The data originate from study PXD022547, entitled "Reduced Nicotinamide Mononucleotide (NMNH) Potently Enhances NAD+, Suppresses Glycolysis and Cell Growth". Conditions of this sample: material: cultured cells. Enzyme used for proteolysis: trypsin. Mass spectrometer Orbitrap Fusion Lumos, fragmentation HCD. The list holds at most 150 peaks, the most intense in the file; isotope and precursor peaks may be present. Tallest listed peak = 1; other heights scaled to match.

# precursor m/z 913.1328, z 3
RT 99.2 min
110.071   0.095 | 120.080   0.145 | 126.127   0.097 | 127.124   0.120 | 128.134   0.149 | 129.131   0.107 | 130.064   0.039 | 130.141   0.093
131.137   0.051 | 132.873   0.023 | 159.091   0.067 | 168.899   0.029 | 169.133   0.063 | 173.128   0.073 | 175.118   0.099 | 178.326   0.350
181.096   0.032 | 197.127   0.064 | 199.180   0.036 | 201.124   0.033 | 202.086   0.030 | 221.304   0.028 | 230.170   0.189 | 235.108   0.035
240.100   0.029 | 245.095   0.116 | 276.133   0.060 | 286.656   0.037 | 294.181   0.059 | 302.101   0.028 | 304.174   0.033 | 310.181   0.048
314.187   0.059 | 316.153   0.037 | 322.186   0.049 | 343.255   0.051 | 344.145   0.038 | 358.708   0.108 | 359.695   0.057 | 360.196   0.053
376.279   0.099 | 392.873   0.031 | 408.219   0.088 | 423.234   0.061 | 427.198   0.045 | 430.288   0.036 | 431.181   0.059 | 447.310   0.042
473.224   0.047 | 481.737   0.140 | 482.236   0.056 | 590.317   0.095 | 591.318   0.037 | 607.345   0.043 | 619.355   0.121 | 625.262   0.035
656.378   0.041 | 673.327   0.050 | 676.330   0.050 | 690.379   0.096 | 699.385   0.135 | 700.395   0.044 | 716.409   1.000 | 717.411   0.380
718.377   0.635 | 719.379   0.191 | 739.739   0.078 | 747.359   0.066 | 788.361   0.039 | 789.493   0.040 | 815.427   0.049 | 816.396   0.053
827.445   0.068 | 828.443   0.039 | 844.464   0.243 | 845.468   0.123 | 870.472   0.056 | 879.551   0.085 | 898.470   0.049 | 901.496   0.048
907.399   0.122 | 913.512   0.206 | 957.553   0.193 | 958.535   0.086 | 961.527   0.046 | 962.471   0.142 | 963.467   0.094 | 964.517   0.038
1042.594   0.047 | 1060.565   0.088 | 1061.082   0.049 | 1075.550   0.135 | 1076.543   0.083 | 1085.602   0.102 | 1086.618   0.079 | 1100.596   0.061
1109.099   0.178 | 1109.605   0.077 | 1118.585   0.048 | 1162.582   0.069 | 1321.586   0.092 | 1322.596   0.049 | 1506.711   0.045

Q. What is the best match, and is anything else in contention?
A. (+229.16)-LSC(+57.02)QPM(+15.99)LSLDDFQLQPPVTFR [99%]

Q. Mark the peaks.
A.
mz,ion
120.08,Imm-F
126.13,reporter
127.12,reporter
128.13,reporter
129.13,reporter
130.14,reporter
131.14,reporter
169.13,internal PV-CO
173.13,internal LS-CO
175.12,y1
197.13,internal PV
201.12,internal LS
230.17,whole tag
245.10,internal PM(+15.99)
276.13,internal FQ
294.18,internal PPV
304.17,y2-H2O
310.18,y5^2
316.15,internal SLD
322.19,y2
343.26,b1
344.15,internal LDD
358.71,y6^2
423.23,y3
430.29,b2
431.18,internal SLDD
590.32,b3
591.32,b3 M+1
619.36,y5
673.33,internal PM(+15.99)LSLD
690.38,a4
699.39,y6-NH3
700.40,y6-NH3 M+1
716.41,y6
717.41,y6 M+1
718.38,b4
719.38,b4 M+1
815.43,b5
827.45,y7-NH3
828.44,y7-NH3 M+1
844.46,y7
845.47,y7 M+1
898.47,b6-CH4SO
957.55,y8
962.47,b6
963.47,b6 M+1
1075.55,b7
1076.54,b7 M+1
1085.60,y9
1162.58,b8

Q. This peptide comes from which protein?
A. Nucleoplasmin-3 (NPM3, O75607), residues 103 to 123.